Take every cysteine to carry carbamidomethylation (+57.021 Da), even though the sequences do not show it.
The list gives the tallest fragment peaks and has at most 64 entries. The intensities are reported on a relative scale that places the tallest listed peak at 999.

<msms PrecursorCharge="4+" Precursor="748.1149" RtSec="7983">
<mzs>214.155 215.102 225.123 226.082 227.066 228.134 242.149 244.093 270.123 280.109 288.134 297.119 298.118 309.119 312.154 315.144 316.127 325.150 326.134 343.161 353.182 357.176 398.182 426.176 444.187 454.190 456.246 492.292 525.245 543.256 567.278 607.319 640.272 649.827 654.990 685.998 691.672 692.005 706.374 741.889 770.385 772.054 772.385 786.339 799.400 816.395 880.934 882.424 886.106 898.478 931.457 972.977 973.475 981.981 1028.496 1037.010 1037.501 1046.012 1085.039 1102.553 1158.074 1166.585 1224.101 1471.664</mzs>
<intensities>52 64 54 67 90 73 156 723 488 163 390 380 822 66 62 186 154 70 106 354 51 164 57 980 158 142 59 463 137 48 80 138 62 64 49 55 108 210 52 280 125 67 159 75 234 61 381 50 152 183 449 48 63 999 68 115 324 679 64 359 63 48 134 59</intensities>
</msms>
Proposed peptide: EWQVDQLQTTYDAIREDKYDAFVR 99%
PTMs: none; Mass error: +1.7 ppm; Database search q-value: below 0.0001
Labelled peaks: y4+ (492.292), y5+ (607.319), y6+ (770.385), y7+ (898.478), y10++ (649.827), y11++ (706.374), y12++ (741.889), y13++ (799.400), y14++ (880.934), y15++ (931.457), y16++ (981.981), y16+++ (654.990), y17++ (1046.012), y18++ (1102.553), y19++ (1166.585), y20++ (1224.101), y20+++ (816.395), b2+ (316.127), b3+ (444.187), b4+ (543.256), b6+ (786.339), y16-H2O++ (972.977), y16-NH3++ (973.475), y17-H2O++ (1037.010), y17-NH3++ (1037.501), y19-NH3++ (1158.074), b2-H2O+ (298.118), b3-H2O+ (426.176), b4-H2O+ (525.245), b5-H2O+ (640.272), a2+ (288.134), int QL-CO (214.155), int VD (215.102), int QV (228.134), int QL (242.149), int DQ (244.093), int WQ (315.144), int QVD (343.161), int DQL (357.176), int VDQL (456.246)

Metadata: Organisms in this study: Leishmania tarentolae and Trypanosoma cruzi cruzi. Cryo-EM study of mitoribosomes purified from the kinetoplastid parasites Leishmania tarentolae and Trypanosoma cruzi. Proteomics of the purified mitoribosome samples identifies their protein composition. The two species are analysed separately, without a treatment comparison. Proteolysis was carried out with trypsin. Spectra were acquired by HCD fragmentation; the instrument was Q Exactive.